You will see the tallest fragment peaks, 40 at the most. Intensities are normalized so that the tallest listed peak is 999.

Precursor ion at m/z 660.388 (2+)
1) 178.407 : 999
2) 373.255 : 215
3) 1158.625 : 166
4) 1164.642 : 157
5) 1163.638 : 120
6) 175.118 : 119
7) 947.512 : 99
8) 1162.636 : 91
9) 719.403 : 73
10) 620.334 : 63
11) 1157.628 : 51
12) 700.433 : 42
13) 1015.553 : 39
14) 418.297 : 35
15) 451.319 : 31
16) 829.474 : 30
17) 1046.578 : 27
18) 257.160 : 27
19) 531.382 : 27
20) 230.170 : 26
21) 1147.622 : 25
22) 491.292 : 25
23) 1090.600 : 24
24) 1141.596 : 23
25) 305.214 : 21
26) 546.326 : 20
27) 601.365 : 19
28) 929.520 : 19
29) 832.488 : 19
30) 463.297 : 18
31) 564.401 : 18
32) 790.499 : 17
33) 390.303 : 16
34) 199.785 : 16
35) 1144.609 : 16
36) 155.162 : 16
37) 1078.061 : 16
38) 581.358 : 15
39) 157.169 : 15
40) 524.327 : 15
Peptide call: [TMTpro]-WEVIDVVR
Estimated probability: 0.99
Lower-ranked matches: none in contention
Modifications: a TMTpro tag on the N-terminus | Formula: C55[13C]7H99N13[15N]2O16 | Theoretical neutral mass: 1318.7570 Da | Share of listed intensity explained: 28% | Bond coverage: 7 of 7 | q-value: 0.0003 | Precursor neutral mass: 1318.761 Da
Peak assignments:
1) 178.407 : 999 (?)
2) 373.255 : 215 (y3+)
3) 1158.625 : 166 (?)
4) 1164.642 : 157 (?)
5) 1163.638 : 120 (?)
6) 175.118 : 119 (y1+)
7) 947.512 : 99 (b5+)
8) 1162.636 : 91 (?)
9) 719.403 : 73 (b3+)
10) 620.334 : 63 (b2+)
11) 1157.628 : 51 (?)
12) 700.433 : 42 (y6+)
13) 1015.553 : 39 (?)
14) 418.297 : 35 (?)
15) 451.319 : 31 (?)
16) 829.474 : 30 (y7+)
17) 1046.578 : 27 (b6+)
18) 257.160 : 27 (y2-NH3+)
19) 531.382 : 27 (?)
20) 230.170 : 26 (?)
21) 1147.622 : 25 (?)
22) 491.292 : 25 (b1+)
23) 1090.600 : 24 (?)
24) 1141.596 : 23 (?)
25) 305.214 : 21 (intact tag)
26) 546.326 : 20 (?)
27) 601.365 : 19 (y5+)
28) 929.520 : 19 (?)
29) 832.488 : 19 (b4+)
30) 463.297 : 18 (a1+)
31) 564.401 : 18 (?)
32) 790.499 : 17 (?)
33) 390.303 : 16 (?)
34) 199.785 : 16 (?)
35) 1144.609 : 16 (?)
36) 155.162 : 16 (?)
37) 1078.061 : 16 (?)
38) 581.358 : 15 (?)
39) 157.169 : 15 (?)
40) 524.327 : 15 (?)

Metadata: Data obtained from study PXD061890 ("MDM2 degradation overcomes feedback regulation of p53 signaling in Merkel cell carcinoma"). The sample analysed here came from Homo sapiens. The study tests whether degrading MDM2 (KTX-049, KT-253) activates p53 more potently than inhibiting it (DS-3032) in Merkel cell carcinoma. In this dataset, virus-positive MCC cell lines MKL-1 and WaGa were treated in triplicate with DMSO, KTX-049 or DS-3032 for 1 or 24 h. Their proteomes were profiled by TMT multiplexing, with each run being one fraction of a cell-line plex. Protease for the digest: trypsin. MS2 spectra: HCD, acquired on Orbitrap Fusion Lumos.